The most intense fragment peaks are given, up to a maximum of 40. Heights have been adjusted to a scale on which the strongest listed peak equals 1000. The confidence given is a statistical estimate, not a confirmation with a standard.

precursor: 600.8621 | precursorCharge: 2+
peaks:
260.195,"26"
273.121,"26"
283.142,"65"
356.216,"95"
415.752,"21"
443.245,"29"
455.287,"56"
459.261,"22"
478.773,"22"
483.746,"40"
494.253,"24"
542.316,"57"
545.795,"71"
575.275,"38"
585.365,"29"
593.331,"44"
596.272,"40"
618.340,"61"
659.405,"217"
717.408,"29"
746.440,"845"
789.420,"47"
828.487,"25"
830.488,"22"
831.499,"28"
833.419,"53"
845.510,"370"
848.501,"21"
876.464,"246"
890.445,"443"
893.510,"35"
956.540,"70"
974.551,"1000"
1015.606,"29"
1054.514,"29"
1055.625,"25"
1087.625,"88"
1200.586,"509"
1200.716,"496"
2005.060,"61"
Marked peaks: 260.195 y2 +IK; 659.405 y5 +GQK(hib); 746.440 y6 +S; 845.510 y7 +V; 974.551 y8 +E; 1087.625 y9 +I; 356.216 b3 +IIE; 455.287 b4 +V; 542.316 b5 +S; 585.365 y4-NH3; 828.487 y7-NH3; 956.540 y8-H2O; 478.773 y8-H2O²⁺; 1200.716 parent
Top candidate: IIEVSGQK(hib)IK
Assignment confidence: 0.90
Alternatives: none close
Mods: hydroxyisobutyrylation on K8
Chemical formula: C54H97N13O17
Calculated monoisotopic mass: 1199.7125 Da
Precursor mass error: -2.4 ppm
Source protein: Ras-related protein Rab-14 (Rab14, Q91V41)
Protein positions: 52-61
Taxon: Mus musculus

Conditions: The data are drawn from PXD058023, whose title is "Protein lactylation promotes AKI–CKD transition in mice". The sample was prepared from Mus musculus. Sample conditions: material: kidney. For digestion, trypsin was used. Acquired on timsTOF Pro. These are deconvoluted peaks, so an ion of higher charge, the precursor included, can appear at its 1+ m/z.